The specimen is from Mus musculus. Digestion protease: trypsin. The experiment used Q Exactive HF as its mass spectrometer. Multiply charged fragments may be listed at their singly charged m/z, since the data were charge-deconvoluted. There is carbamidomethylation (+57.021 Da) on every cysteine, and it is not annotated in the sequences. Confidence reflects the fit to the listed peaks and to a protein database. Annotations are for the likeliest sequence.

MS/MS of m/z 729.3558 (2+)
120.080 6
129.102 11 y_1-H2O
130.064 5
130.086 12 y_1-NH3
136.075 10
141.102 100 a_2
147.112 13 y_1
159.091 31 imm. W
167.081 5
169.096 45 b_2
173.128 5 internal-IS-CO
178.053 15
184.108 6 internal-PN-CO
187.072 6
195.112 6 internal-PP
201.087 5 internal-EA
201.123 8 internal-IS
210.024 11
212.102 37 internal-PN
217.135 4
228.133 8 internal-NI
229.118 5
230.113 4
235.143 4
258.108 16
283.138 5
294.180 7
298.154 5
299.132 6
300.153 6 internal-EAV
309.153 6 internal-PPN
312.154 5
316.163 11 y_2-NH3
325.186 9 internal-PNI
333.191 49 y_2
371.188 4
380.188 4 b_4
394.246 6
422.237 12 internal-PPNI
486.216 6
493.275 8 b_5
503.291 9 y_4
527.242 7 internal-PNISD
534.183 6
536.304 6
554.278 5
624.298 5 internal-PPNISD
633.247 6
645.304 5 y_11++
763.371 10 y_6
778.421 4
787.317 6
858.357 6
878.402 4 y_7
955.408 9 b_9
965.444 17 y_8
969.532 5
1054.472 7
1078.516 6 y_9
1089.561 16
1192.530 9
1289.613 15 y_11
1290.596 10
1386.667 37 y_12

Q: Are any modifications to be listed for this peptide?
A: No modifications to list.

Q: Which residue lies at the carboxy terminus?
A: That is lysine (K).

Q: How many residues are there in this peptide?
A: It contains 13 residues.

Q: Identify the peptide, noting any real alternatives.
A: APPNISDMEAVWK - 99%

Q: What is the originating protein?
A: Vesicle-associated membrane protein-associated protein A (Vapa, Q9WV55), residues 102 to 114.

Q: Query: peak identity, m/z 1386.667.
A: mz=1386.667; ion=y_12; description=the last 12 residues (PPNISDMEAVWK), charge 1+

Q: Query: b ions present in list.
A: b2, b4, b5 and b9.

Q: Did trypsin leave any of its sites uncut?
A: It has none.